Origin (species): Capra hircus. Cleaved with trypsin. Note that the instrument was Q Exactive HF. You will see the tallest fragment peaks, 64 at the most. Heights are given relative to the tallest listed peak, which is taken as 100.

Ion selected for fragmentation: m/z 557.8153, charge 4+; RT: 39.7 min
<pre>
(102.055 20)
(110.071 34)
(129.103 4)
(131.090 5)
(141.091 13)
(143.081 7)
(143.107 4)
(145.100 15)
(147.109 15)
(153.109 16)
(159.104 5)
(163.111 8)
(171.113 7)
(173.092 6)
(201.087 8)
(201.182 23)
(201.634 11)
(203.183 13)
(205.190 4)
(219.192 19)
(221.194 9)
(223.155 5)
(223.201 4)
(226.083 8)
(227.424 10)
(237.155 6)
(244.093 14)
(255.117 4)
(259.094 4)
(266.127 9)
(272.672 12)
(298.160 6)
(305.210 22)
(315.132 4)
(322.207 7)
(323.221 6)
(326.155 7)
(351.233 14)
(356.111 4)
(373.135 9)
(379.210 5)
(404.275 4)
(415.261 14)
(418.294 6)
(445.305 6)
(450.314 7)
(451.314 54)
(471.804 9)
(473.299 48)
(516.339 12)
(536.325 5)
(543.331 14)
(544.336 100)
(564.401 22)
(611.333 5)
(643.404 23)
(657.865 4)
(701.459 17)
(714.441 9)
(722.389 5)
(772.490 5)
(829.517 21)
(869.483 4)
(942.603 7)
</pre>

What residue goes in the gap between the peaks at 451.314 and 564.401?
Delta = 113.087; match: leucine or isoleucine (L/I) (residue mass 113.084).

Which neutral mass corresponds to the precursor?
2227.232 Da, found by subtracting 1.00728 from the m/z and multiplying the difference by 4.

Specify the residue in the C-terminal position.
That is lysine (K).

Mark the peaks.
102.055 immonium E, 110.071 immonium H, 143.081 internal AA, 171.113 internal AV, 173.092 internal AE-CO, 201.087 internal AE, 226.083 internal EN-H2O, 244.093 internal EN, 259.094 internal EE, 305.210 intact tag, 351.233 y3^2+, 373.135 internal ENE, 379.210 internal IGAH, 415.261 y5^2+, 445.305 a2, 451.314 y1, 471.804 y6^2+, 473.299 b2, 516.339 a3, 536.325 y7^2+, 544.336 b3, 564.401 y2, 643.404 b4, 657.865 y9^2+, 701.459 y3, 714.441 b5, 722.389 y10^2+, 772.490 y4, 829.517 y5, 869.483 y14-H2O^2+, 942.603 y6

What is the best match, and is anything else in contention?
[+304.2054]-PAAVAAENEEIGAHIK[+304.2054] (confident, 99%)

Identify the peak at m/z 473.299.
The peak at m/z 473.299 is the ion b2, which here means the first 2 residues (PA), charge 1+.

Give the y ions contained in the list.
y1, y2, y3, y4, y5, y6, y7, y9 and y10.